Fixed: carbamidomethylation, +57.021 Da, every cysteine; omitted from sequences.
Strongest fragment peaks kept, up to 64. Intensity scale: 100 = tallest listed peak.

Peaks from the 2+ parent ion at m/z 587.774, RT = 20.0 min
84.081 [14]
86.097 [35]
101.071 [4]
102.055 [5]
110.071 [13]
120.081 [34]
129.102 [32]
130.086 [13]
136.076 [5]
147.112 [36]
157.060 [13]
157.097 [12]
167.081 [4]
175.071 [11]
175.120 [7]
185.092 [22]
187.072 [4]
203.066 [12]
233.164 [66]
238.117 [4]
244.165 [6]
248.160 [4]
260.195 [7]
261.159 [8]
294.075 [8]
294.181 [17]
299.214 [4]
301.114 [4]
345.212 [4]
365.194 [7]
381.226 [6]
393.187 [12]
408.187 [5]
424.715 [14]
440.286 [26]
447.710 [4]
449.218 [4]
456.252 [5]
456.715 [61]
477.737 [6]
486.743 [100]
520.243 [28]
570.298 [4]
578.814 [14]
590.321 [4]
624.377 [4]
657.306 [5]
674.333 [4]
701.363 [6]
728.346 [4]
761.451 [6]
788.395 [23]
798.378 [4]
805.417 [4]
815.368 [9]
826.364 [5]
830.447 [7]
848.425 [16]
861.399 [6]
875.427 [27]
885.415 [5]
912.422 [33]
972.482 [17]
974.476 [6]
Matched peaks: 147.11: y1; 440.29: y4; 701.36: y6; 788.40: y7; 875.43: y8; 972.48: y9; 486.74: y9^2; 203.07: b2; 129.10: y1-H2O; 130.09: y1-NH3; 477.74: y9-H2O^2; 175.07: a2; 294.18: internal PPV; 84.08: Imm-K-NH3
Proposed sequence: SDPSSCTPPVK
Est. probability: 99%
Runners-up: none
Elemental formula: C48H79N13O19S
Calculated mass: 1173.5336 Da
Cleavages seen: 6 of 10
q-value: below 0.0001
Observed mass: 1173.533 Da

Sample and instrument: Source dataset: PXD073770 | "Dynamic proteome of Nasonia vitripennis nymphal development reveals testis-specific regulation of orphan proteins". In terms of species, the sample is from Nasonia vitripennis. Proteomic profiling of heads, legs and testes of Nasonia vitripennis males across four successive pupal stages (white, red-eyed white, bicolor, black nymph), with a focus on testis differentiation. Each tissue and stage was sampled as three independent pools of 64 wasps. Digest: trypsin. Instrument | Q Exactive HF.